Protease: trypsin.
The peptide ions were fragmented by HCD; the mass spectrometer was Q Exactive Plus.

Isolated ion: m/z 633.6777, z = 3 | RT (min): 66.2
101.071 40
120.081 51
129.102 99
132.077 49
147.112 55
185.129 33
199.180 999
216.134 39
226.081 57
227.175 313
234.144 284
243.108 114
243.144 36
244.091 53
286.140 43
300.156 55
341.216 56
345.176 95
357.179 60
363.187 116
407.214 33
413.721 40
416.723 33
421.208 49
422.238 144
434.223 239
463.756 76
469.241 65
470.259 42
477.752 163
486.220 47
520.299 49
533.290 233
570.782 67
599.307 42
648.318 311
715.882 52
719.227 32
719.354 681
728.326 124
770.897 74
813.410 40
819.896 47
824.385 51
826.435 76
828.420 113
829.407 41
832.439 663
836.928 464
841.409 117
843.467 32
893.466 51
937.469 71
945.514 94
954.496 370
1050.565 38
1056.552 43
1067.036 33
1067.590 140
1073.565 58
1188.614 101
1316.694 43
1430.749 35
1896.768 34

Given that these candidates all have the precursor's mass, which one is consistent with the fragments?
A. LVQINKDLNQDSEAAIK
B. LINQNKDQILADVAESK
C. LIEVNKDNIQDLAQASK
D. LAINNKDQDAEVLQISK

(B)

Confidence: 0.99
Annotated peaks:
199.18,a2
719.35,y7
832.44,y8
836.93,y15 2+
954.50,b8
227.18,b2
648.32,y6
234.14,y2
434.22,y4
533.29,y5
477.75,b8 2+
1067.59,b9
363.19,y3
243.11,int(NQ)
828.42,y15-NH3 2+
1188.61,y11
129.10,y1-H2O
345.18,y3-H2O
945.51,y9
826.44,b7
770.90,y14-H2O 2+
937.47,b8-NH3
469.24,b8-NH3 2+
357.18,int(DQI)
341.22,b3
300.16,int(LAD)
147.11,y1
244.09,int(DQ)
715.88,y13 2+
893.47,y16 2+
1056.55,y10-NH3
1316.69,y12
286.14,int(ADV)
470.26,int(DQIL)
101.07,Q immonium
413.72,b7 2+
216.13,y2-H2O
1050.57,b9-NH3
243.14,int(NK)
1430.75,y13
416.72,y8 2+
185.13,int(LA)